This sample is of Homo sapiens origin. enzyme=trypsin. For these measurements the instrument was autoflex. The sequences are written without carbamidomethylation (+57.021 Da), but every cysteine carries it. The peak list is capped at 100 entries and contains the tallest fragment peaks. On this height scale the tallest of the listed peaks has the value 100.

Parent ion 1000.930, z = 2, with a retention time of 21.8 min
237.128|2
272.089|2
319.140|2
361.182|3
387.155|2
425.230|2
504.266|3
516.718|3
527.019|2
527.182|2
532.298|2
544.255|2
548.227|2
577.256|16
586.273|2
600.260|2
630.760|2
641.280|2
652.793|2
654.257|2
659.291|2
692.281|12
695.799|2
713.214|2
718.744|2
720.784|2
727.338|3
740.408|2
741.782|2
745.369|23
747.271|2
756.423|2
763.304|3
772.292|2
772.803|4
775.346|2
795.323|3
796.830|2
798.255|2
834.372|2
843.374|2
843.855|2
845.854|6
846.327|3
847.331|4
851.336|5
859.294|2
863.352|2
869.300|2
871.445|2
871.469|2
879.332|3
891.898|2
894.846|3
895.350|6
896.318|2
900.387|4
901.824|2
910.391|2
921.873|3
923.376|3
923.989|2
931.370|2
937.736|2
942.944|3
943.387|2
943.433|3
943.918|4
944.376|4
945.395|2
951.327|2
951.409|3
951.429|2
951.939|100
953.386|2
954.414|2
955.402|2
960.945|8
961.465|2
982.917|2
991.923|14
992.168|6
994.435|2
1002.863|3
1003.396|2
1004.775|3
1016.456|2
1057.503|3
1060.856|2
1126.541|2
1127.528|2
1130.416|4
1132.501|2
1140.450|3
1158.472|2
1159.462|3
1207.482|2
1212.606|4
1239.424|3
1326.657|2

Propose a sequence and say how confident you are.
IVSSAGQLDRDS(+79.97)DSEGER
P(correct): 0.99

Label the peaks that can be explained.
361.182 = y3 | 516.718 = y9-H3PO4^2 | 577.256 = y5 | 692.281 = y6 | 756.423 = b8 | 763.304 = y13-H2O^2 | 772.292 = y13^2 | 845.854 = y16-H3PO4^2 | 851.336 = y15^2 | 859.294 = y7 | 871.445 = b9 | 894.846 = y16^2 | 895.350 = y16^2 13C | 944.376 = y17^2 | 951.939 = precursor-H3PO4^2 | 991.923 = precursor-H2O^2 | 1130.416 = y9

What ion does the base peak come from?
The signal at m/z 951.939 is annotated precursor-H3PO4^2: the whole peptide after loss of phosphoric acid.

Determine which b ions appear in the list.
b8 and b9.

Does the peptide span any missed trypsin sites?
The count is 1, after R10.

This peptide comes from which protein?
Dedicator of cytokinesis protein 6 (DOCK6, Q96HP0), residues 404 to 421.